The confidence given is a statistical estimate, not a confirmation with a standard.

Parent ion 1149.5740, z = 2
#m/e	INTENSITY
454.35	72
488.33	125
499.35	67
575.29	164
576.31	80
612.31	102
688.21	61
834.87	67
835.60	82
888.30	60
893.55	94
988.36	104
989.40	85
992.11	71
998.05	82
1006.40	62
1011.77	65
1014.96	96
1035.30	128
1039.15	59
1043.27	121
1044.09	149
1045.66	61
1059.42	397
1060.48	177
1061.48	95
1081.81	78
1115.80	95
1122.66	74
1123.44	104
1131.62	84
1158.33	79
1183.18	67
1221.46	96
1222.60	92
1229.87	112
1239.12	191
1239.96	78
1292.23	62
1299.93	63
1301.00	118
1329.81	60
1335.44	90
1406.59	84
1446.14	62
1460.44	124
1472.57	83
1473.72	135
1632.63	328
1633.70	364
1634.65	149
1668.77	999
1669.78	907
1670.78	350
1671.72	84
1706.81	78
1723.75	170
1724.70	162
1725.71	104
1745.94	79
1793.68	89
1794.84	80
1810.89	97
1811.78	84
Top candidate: NVESSIPVGDAAVANWISPSER
P(correct): 0.99
Precursor error: +2.0 ppm
Share of listed intensity explained: 50%
Taxon: Ceratopteris richardii
Order not shown by the fragments: N1-V2, E3-I6, P7-V8, G9-A12, N15-W16, P19-R22
Interpreted peaks:
m/z 488.33: y4
m/z 499.35: b5-H2O
m/z 575.29: y5
m/z 576.31: y5 isotope
m/z 612.31: b6-H2O
m/z 688.21: y6
m/z 834.87: y16++
m/z 988.36: y8
m/z 1043.27: y20++
m/z 1059.42: y9
m/z 1060.48: y9 isotope
m/z 1122.66: b12-H2O
m/z 1123.44: b12-NH3
m/z 1158.33: y10
m/z 1221.46: b13-H2O
m/z 1406.59: b15-H2O
m/z 1472.57: y14
m/z 1668.77: y16
m/z 1669.78: y16 isotope
m/z 1706.81: b17-NH3
m/z 1723.75: b17
m/z 1724.70: b17 isotope
m/z 1810.89: b18
m/z 1811.78: b18 isotope

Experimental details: The material is from Ceratopteris richardii. Sample conditions: run type: fraction series; material: frond extract; extract: native extract, size exclusion chromatography. Peptides were generated by digestion with trypsin. Instrument used: Orbitrap Fusion. Fragment masses are of low resolution, good to about 0.5 m/z.